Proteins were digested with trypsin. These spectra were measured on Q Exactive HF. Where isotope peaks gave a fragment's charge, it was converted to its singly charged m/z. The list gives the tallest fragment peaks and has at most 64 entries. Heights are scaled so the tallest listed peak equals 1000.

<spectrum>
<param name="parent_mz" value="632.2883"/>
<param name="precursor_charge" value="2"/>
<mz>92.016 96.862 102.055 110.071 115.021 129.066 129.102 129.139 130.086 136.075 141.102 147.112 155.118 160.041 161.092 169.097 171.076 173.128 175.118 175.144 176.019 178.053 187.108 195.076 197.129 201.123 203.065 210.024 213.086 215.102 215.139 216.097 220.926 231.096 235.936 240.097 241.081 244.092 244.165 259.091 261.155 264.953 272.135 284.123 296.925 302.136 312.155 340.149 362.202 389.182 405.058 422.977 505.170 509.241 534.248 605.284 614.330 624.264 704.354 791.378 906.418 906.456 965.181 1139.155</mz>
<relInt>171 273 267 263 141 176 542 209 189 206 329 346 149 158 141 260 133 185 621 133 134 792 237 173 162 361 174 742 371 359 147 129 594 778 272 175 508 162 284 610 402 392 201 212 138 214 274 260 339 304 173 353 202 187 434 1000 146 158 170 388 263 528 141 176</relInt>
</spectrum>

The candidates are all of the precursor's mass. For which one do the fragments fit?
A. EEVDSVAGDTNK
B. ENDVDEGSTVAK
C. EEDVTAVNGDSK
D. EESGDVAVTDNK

Choose A, EEVDSVAGDTNK. Ion types: b and y; matched: 9 for A, 2 for B, 3 for C and 3 for D.

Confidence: very high, 99%
Assigned peaks:
* 102.06 = a1
* 129.10 = y1-H2O
* 130.09 = y1-NH3
* 147.11 = y1
* 231.10 = a2
* 241.08 = b2-H2O
* 244.09 = internal AGD
* 259.09 = b2
* 261.16 = y2
* 340.15 = b3-H2O
* 362.20 = y3
* 534.25 = y5
* 605.28 = y6
* 704.35 = y7
* 791.38 = y8
* 906.42 = y9